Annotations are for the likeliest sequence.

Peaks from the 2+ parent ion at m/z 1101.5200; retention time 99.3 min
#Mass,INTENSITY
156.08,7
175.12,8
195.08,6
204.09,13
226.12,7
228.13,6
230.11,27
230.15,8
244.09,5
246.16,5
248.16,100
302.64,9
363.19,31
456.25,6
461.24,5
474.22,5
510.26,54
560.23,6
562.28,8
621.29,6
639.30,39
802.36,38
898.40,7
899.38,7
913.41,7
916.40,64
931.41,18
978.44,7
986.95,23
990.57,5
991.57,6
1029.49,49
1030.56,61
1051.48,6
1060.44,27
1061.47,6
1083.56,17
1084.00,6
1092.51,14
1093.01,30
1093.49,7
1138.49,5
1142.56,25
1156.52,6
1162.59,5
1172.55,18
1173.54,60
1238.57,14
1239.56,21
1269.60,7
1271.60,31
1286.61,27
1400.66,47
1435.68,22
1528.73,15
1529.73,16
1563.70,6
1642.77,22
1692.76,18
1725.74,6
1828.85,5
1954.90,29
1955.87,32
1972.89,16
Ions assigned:
228.13,int. IN
230.11,b2
230.15,y2-H2O
244.09,int. EN
248.16,y2
363.19,y3
510.26,y4
560.23,b6
621.29,y5-H2O
639.30,y5
802.36,b8
898.40,y7-H2O
899.38,y7-NH3
913.41,b9-H2O
916.40,y7
931.41,b9
978.44,y17-NH3(2+)
986.95,y17(2+)
1029.49,y8
1060.44,b10
1092.51,parent-H2O(2+)
1093.01,parent-NH3(2+)
1142.56,y9
1156.52,b11-NH3
1173.54,b11
1269.60,b12-NH3
1271.60,y10
1286.61,b12
1400.66,b13
1528.73,y12
1529.73,y12 iso1
1563.70,b14
1642.77,y13
1692.76,b15
1828.85,y15
1954.90,b17
1955.87,y17-NH3
1972.89,y17
Rank 1: TQGSGENKEEIINYEFDTK (confidence 99%)
Modifications: none
Calculated monoisotopic mass: 2201.0124 Da
Matched intensity: 77%
Cleavages seen: 14 of 18
Source protein: Signal peptide peptidase (HM13, Q8TCT9)
Position in protein: 143-161
Species: Homo sapiens
Neutral mass: 2201.025 Da
Order not fixed by the main ion series: T1-Q2, G3-S4, G5-E6, T18-K19

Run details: The sample was sourced from Homo sapiens. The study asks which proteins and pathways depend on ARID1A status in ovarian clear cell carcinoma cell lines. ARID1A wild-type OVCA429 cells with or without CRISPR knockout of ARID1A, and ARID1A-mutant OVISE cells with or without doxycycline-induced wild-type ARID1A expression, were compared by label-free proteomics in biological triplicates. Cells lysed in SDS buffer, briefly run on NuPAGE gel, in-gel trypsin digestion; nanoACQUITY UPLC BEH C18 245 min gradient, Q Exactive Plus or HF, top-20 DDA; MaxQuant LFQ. Conditions of this sample: strain: OVISE; material: cultured cells; genotype: ARID1A mutant with tet-inducible wild-type ARID1A; treatment: vehicle (DMSO); time: 96 h; medium: RPMI 1640 with 10% fetal calf serum. Precursors were fragmented using HCD.